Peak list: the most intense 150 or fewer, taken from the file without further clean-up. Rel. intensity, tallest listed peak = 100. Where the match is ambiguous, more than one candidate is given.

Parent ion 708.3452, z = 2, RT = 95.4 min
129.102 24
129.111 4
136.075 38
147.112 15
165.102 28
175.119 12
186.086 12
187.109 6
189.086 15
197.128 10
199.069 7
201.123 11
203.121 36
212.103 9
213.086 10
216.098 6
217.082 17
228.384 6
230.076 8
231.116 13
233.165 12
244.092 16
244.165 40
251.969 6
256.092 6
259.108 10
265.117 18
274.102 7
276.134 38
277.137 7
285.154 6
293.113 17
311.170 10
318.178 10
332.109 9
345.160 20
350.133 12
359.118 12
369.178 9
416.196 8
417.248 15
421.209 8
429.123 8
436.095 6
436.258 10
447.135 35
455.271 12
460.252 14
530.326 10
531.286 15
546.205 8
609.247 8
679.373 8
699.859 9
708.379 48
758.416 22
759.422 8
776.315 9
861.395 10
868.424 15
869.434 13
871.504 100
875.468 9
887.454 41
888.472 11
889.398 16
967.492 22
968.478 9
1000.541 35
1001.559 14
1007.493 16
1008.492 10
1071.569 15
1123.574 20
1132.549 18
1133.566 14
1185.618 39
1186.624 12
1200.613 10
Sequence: YEGVVDMFQTVK, probability 0.80; alternatively none of these, probability 0.20
Neutral mass: 1414.676 Da
Annotation:
m/z 136.075: immonium Y
m/z 129.102: y1-18
m/z 967.492: y8
m/z 1123.574: y10
m/z 265.117: a2
m/z 293.113: b2
m/z 147.112: y1
m/z 868.424: y7
m/z 869.434: y7 iso1
m/z 350.133: b3
Probably co-isolated: MVNALENLAGIDR/2 at m/z 708.37, with y1 175.119, b2 231.116, b3 345.160, b4 416.196, y4 460.252, y5 531.286, y7 758.416, y8 887.454, y9 1000.541, y11 1185.618

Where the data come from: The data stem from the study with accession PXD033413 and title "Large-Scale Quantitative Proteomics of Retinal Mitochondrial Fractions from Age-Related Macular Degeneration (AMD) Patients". Sample organism: Homo sapiens. Sample details: material: retinal pigment epithelium, organelle-enriched fraction; clinical group: early AMD (Minnesota Grading System stage 2). Proteins were subjected to digestion with trypsin. Note that the instrument was Orbitrap Fusion Lumos.